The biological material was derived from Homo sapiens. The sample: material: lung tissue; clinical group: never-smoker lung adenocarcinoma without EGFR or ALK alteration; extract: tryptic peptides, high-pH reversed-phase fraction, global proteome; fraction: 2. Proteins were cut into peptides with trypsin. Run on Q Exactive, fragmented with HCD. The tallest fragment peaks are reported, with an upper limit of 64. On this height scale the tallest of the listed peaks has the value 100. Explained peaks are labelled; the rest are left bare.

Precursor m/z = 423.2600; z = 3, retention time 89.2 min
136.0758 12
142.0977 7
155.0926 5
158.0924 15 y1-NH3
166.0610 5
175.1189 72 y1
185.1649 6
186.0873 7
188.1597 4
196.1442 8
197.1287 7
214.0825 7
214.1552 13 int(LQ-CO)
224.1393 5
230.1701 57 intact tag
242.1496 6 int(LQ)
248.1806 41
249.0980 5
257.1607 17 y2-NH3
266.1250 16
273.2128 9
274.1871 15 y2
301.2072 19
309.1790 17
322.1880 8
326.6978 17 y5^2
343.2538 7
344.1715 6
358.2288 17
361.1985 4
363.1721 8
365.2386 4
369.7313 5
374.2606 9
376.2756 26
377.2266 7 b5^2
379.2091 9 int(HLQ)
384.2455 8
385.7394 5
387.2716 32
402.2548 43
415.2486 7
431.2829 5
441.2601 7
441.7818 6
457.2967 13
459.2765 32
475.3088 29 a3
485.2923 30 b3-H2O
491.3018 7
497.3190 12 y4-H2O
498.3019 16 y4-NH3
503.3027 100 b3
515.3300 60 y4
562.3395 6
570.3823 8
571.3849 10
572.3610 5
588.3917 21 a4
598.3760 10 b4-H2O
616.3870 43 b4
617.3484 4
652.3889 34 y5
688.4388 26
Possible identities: {"[+229.1629]-SSVIHLQVR": "80%", "[+229.1629]-SSVIHQLVR": "15%"}
These differ by one swap of neighbours.
Neutral mass: 1266.758 Da